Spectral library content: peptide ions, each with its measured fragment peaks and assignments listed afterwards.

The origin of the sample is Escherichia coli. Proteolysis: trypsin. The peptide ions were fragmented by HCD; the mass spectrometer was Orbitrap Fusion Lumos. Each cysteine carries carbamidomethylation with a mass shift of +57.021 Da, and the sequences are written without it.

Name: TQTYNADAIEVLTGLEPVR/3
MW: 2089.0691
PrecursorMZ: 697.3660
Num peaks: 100
169.134 73
173.129 44
175.120 65 y1
178.288 297
183.113 54
197.129 65
199.181 817
200.140 44
201.124 92
213.160 43
215.140 57
218.151 115
227.176 591
229.119 58
230.114 144 b2
243.135 75
247.145 51
303.157 96
317.220 68
322.188 69
326.172 122 internal EPV
342.204 102 internal IEV
356.219 439
371.241 253 y3
416.288 48
427.293 87
433.190 53
455.288 262 internal IEVL
489.236 58
489.732 77
500.284 252 y4
545.956 44
554.253 204
602.321 57
603.787 407
605.306 327
613.369 215 y5
620.984 70
627.289 42
654.035 42
654.369 95
654.900 135
660.330 222
670.391 809 y6
676.343 118
679.306 52 b6
690.657 44
690.990 84
691.362 145 p-H2O³⁺
701.849 62
708.821 44
710.854 251
730.360 185
753.408 401
771.438 744 y7
780.413 109
780.914 131
789.412 64
795.908 51
802.942 71
808.925 71
809.425 123
817.929 973
833.458 53
839.407 199
847.360 66 b8-H2O
849.401 55
858.458 60
865.371 145 b8
866.514 53 y8-H2O
867.463 435
884.523 317 y8
889.424 49
904.494 84
921.987 47 y17-H2O²⁺
922.933 108
922.981 106
930.973 73
931.984 798
932.486 999
959.436 90
962.500 105
978.455 103 b9
983.591 103 y9
986.474 57
988.524 64
1033.538 141
1037.582 53
1089.486 69 b10-H2O
1106.501 74
1107.497 301 b10
1112.633 127 y10
1146.620 63
1188.557 43 b11-H2O
1206.567 133 b11
1253.571 64
1309.684 74
1319.651 55 b12
1438.724 41
1439.731 59
Conf.: secure, 99%